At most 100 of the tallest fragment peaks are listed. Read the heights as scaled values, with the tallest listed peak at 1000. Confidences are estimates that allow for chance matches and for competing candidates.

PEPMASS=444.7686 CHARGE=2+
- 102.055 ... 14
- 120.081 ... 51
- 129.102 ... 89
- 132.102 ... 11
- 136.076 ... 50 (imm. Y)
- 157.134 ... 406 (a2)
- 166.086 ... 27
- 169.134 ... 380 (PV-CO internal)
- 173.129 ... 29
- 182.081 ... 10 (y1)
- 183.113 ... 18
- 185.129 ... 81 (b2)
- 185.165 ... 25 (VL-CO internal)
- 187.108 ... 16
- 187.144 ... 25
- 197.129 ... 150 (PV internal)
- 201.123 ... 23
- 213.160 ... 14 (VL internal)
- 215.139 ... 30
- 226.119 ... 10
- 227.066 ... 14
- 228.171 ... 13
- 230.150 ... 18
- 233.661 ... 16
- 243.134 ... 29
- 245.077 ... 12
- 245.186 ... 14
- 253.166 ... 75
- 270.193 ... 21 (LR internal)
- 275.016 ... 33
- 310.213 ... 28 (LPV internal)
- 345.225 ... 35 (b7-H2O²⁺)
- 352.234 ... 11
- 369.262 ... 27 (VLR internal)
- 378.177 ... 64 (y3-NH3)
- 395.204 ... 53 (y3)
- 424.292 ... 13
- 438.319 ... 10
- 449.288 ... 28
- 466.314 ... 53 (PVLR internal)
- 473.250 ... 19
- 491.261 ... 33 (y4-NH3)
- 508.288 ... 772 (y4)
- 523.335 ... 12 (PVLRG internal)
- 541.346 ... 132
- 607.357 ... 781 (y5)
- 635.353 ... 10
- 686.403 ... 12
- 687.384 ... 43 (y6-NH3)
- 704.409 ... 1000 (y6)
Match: ALPVLRGY, probability 99%
Molecular formula: C42H69N11O10; Error: -0.3 ppm; Matched intensity: 83%; Bonds covered: 5 of 7; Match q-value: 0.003; Taxon: Caenorhabditis elegans; Precursor neutral mass: 887.523 Da; Peptide ends: one end was not made by the enzyme

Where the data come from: The sample under study is from Caenorhabditis elegans. Recorded for this sample: strain: syp-4::ha(ie29); gfp::cosa-1(meIs8); genotype: HA-tagged SYP-4, GFP-tagged COSA-1; material: meiotic nuclei from germline; time: young adult (48 hours after L1); medium: peptone-enriched nematode growth medium with E. coli OP50; treatment: bait: anti-HA antibody (SYP-4::HA); extract: anti-HA immunoprecipitation, in-gel digestion. The proteins underwent chymotrypsin digestion.